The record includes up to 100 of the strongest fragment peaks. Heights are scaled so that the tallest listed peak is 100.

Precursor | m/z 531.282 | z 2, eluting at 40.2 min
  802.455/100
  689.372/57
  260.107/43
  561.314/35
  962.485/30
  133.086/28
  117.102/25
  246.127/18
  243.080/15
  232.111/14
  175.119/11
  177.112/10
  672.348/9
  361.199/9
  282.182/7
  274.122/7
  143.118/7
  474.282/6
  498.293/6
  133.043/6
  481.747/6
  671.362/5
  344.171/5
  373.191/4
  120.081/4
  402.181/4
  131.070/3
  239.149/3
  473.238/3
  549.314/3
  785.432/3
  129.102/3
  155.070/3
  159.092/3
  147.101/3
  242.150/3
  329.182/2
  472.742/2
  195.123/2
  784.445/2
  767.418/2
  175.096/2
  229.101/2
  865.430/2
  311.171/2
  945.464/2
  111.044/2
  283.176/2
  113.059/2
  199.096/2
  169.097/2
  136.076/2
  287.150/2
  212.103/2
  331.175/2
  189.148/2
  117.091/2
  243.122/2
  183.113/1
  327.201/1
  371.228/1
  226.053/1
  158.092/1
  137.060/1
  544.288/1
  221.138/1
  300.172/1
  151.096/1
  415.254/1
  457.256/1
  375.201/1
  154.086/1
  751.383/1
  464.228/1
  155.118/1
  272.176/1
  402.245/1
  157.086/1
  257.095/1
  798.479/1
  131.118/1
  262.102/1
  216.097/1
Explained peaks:
y6 802.455
y5 689.372
b2 260.107
y4 561.314
y7 962.485
C(cam)L-CO internal 246.127
a2 232.111
y1 175.119
y5-NH3 672.348
y2 361.199
C(cam)L internal 274.122
y3 474.282
C(cam) immonium 133.043
y7 2+ 481.747
y5-H2O 671.362
y2-NH3 344.171
b3 373.191
C(cam)LQ internal 402.181
y7-NH3 2+ 473.238
y6-NH3 785.432
W immonium 159.092
LQ internal 242.150
LQS internal 329.182
y7-H2O 2+ 472.742
y6-H2O 784.445
LQS-H2O internal 311.171
y7-NH3 945.464
y1-NH3 158.092
y4-NH3 544.288
LW internal 300.172
y3-NH3 457.256
LW-CO internal 272.176
QS internal 216.097
Assignment: VC(cam)LQSLWR
Reliability: secure, 99%
Modifications: carbamidomethylation on C2
Formula: C47H76N14O12S
Monoisotopic mass: 1060.5488 Da
Bond coverage: 7 of 7
Protein's organism: Drosophila melanogaster
Precursor neutral mass: 1060.549 Da

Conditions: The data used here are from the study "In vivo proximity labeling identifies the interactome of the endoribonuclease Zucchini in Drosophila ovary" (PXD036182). Sample: Drosophila melanogaster. Recorded for this sample: material: ovary; extract: streptavidin-enriched biotinylated peptides. Protease: trypsin. The spectra come from Orbitrap Eclipse, and fragmentation was by HCD.